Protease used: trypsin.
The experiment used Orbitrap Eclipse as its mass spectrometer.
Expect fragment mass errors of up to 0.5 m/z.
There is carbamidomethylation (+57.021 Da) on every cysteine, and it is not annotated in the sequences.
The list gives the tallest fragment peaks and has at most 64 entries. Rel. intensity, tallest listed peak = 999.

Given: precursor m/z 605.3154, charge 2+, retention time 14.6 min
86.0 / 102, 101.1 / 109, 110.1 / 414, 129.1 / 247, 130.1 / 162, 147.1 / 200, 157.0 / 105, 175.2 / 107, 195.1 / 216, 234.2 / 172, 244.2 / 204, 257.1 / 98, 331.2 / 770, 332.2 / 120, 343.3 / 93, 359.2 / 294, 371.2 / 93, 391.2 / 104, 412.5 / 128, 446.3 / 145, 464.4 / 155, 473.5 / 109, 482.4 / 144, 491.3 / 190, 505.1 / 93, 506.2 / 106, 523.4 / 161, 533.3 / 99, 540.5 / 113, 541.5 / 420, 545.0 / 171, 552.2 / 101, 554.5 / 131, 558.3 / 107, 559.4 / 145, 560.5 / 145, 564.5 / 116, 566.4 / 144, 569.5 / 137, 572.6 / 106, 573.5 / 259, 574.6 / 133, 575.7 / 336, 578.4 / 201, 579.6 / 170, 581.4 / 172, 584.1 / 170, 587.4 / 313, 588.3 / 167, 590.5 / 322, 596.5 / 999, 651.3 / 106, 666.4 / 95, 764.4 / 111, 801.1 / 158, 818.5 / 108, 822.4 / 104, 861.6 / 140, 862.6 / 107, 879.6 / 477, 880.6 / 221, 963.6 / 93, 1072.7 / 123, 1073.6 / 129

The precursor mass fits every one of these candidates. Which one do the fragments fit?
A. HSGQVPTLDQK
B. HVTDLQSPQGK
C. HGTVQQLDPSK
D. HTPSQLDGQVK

Select C (HGTVQQLDPSK).

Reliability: 99%
Assignments:
precursor-H2O(2+): 596.5
y3: 331.2
b8: 879.6
y1-H2O: 129.1
b8+i: 880.6
b2: 195.1
y1: 147.1
y2: 234.2
b5: 523.4
y4: 446.3
y5: 559.4
y10: 1072.7
b7: 764.4
b6: 651.3
b5-NH3: 506.2
immonium L/I: 86.0